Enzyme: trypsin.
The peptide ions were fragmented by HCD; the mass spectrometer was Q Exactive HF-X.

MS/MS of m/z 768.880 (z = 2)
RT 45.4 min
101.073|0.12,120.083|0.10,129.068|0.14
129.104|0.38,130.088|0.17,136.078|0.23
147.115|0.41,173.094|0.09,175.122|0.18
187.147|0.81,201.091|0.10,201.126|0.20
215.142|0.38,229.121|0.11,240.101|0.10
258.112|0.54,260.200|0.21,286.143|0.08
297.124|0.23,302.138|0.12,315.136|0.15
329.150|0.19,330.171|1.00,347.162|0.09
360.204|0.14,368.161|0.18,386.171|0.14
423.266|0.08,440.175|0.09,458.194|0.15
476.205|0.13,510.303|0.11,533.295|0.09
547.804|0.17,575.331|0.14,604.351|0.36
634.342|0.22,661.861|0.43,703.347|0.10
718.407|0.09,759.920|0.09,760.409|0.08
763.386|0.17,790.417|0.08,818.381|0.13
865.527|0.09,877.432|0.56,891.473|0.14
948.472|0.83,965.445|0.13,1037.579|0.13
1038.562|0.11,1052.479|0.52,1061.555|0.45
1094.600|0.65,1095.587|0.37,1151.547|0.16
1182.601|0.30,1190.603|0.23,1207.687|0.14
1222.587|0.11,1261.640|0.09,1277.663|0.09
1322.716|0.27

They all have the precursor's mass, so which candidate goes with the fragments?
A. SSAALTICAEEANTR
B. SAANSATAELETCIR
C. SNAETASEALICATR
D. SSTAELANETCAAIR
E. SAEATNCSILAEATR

Candidate D. Matched ions (b and y): 1 for A, 1 for B, 1 for C, 11 for D and 1 for E.

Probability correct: 99%
Explained peaks: 175.12 (y1); 258.11 (b3-H2O); 297.12 (internal ANE-H2O); 302.14 (internal TAE); 315.14 (internal ANE); 329.15 (b4-H2O); 347.16 (b4); 458.19 (b5-H2O); 476.21 (b5); 533.30 (y5); 634.34 (y6); 763.39 (y7); 877.43 (y8); 948.47 (y9); 1061.56 (y10); 1190.60 (y11); 1261.64 (y12)